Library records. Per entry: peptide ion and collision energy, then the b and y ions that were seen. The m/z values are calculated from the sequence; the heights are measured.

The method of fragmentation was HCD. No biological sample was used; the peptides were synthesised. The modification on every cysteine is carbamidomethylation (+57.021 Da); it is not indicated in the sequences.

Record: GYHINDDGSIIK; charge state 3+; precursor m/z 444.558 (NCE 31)
147.113[74.4][y_1] 187.144[5.5][y_3^2+] 230.660[5.7][y_4^2+] 260.197[72.5][y_2] 293.143[4.7][b_5^2+] 350.656[10.4][b_6^2+]
358.151[64.9][b_3] 373.281[31.7][y_3] 408.170[3.7][b_7^2+] 460.313[27.2][y_4] 471.235[27.5][b_4] 517.334[100.0][y_5]
556.291[4.4][y_10^2+] 585.278[23.7][b_5] 632.361[26.3][y_6] 700.305[30.3][b_6] 747.388[16.3][y_7] 815.332[3.8][b_7]
959.385[4.3][b_9]

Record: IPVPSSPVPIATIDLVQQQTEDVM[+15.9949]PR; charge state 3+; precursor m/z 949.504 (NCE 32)
175.119[13.1][y_1] 211.144[22.1][b_2] 272.172[75.3][y_2] 310.213[9.7][b_3] 407.265[3.6][b_4] 419.207[49.1][y_3]
494.297[15.6][b_5] 518.276[17.1][y_4] 581.329[11.9][b_6] 633.302[24.8][y_5] 678.382[9.3][b_7] 762.345[22.8][y_6]
777.451[100.0][b_8] 863.393[39.2][y_7] 874.503[3.9][b_9] 930.462[4.0][y_16^2+] 987.587[30.9][b_10] 991.451[30.0][y_8]
1058.625[38.1][b_11] 1119.510[27.1][y_9] 1159.672[12.8][b_12] 1247.568[32.9][y_10] 1272.756[3.9][b_13] 1346.637[10.6][y_11]
1387.783[29.4][b_14] 1500.867[3.6][b_15] 1574.748[7.7][y_13] 1599.936[9.9][b_16]

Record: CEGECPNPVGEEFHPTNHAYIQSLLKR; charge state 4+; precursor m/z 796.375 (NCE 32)
175.119[100.0][y_1] 290.081[100.0][b_2] 303.214[11.5][y_2] 347.102[98.9][b_3] 416.298[7.9][y_3] 476.145[39.6][b_4]
529.382[8.3][y_4] 616.414[26.7][y_5] 636.175[42.7][b_5] 744.473[40.4][y_6] 770.933[53.3][y_13^2+] 779.410[29.1][y_20^3+]
839.463[15.4][y_14^2+] 857.557[33.8][y_7] 912.997[12.2][y_15^2+] 1020.620[49.7][y_8] 1070.550[45.0][y_18^2+] 1091.657[26.8][y_9]
1120.085[13.2][y_19^2+] 1168.611[53.0][y_20^2+] 1228.716[9.2][y_10] 1540.859[57.5][y_13]

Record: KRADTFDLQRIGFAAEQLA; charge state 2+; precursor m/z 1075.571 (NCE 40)
203.139[9.2][y_2] 285.203[33.7][b_2] 356.240[5.2][b_3] 471.267[100.0][b_4] 538.280[8.1][b_9^2+] 616.331[17.1][b_10^2+]
701.383[4.5][b_12^2+] 719.383[9.3][b_6] 834.410[81.8][b_7] 910.476[15.6][b_16^2+] 919.488[7.4][y_9] 947.495[7.6][b_8]
974.505[10.1][b_17^2+] 1075.553[78.6][b_9] 1203.648[4.8][y_11] 1316.732[27.0][y_12]

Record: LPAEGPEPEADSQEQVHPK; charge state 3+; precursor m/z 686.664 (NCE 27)
147.113[5.3][y_1] 211.144[25.6][b_2] 244.166[82.5][y_2] 282.181[13.6][b_3] 304.679[2.6][y_5^2+] 369.201[3.2][y_6^2+]
381.224[33.8][y_3] 411.224[25.8][b_4] 433.230[7.4][y_7^2+] 468.245[16.3][b_5] 476.746[31.6][y_8^2+] 480.293[15.1][y_4]
534.259[13.4][y_9^2+] 565.298[1.5][b_6] 569.778[16.5][y_10^2+] 608.352[24.1][y_5] 682.826[66.2][y_12^2+] 694.341[100.0][b_7]
737.394[53.1][y_6] 747.347[1.2][y_13^2+] 795.873[29.5][y_14^2+] 824.384[64.9][y_15^2+] 865.453[19.0][y_7] 888.905[28.3][y_16^2+]
907.913[36.9][b_17^2+] 920.436[33.3][b_9] 924.424[56.0][y_17^2+] 952.485[22.8][y_8] 956.440[1.5][b_18^2+] 972.950[18.6][y_18^2+]
991.473[13.8][b_10] 1067.512[20.5][y_9] 1106.500[25.6][b_11] 1138.549[14.5][y_10] 1193.532[6.1][b_12] 1267.591[2.3][y_11]
1321.591[3.5][b_13] 1364.644[7.7][y_12] 1450.633[2.0][b_14] 1578.692[1.7][b_15] 1677.760[4.4][b_16]

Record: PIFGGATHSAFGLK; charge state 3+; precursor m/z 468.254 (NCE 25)
147.113[4.4][y_1] 211.144[17.4][b_2] 260.197[0.8][y_2] 317.218[1.6][y_3] 358.213[2.0][b_3] 380.211[3.8][y_7^2+]
391.203[2.4][b_8^2+] 415.234[0.5][b_4] 430.735[2.3][y_8^2+] 434.719[1.0][b_9^2+] 464.287[1.7][y_4] 466.253[1.0][y_9^2+]
470.238[0.7][b_10^2+] 494.764[4.9][y_10^2+] 523.275[18.9][y_11^2+] 535.324[1.9][y_5] 543.293[1.2][b_6] 572.283[3.2][b_12^2+]
596.809[100.0][y_12^2+] 622.356[8.2][y_6] 644.340[2.1][b_7] 653.351[16.8][y_13^2+] 759.415[3.3][y_7] 860.462[2.4][y_8]
931.500[0.4][y_9] 988.521[0.6][y_10] 1045.542[1.8][y_11] 1143.558[0.6][b_12] 1192.611[0.3][y_12]

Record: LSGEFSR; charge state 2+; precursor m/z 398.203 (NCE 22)
175.119[1.0][y_1] 201.123[26.2][b_2] 258.145[0.5][b_3] 262.151[2.4][y_2] 298.145[0.5][y_5^2+] 341.661[2.7][y_6^2+]
387.187[1.5][b_4] 409.219[12.6][y_3] 534.256[0.1][b_5] 538.262[5.2][y_4] 595.283[94.6][y_5] 682.315[100.0][y_6]

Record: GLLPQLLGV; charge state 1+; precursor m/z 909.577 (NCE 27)
171.113[0.5][b_2] 175.108[0.2][y_2] 284.197[3.1][b_3] 288.192[0.2][y_3] 381.250[1.3][b_4] 401.276[2.9][y_4]
509.308[14.9][b_5] 529.334[0.8][y_5] 622.392[50.2][b_6] 626.387[100.0][y_6] 735.476[49.7][b_7] 739.471[9.1][y_7]
792.498[9.8][b_8]

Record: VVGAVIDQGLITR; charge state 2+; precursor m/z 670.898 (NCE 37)
175.119[32.4][y_1] 199.144[35.8][b_2] 256.166[58.3][b_3] 276.167[13.4][y_2] 327.203[45.4][b_4] 389.251[6.2][y_3]
502.335[5.8][y_4] 559.356[22.1][y_5] 687.415[82.0][y_6] 802.442[69.3][y_7] 915.526[100.0][y_8] 1014.594[52.8][y_9]
1085.631[8.0][y_10] 1142.653[98.6][y_11] 1241.721[5.5][y_12]

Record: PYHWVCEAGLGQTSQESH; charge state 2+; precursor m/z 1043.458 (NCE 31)
156.077[17.4][y_1] 398.182[46.9][b_3] 584.262[28.2][b_4] 683.330[9.2][b_5] 688.290[9.5][y_6] 873.370[29.2][y_8]
913.400[35.6][y_16^2+] 972.403[17.1][b_7] 1043.440[100.0][b_8] 1403.586[15.8][y_13] 1502.654[10.6][y_14]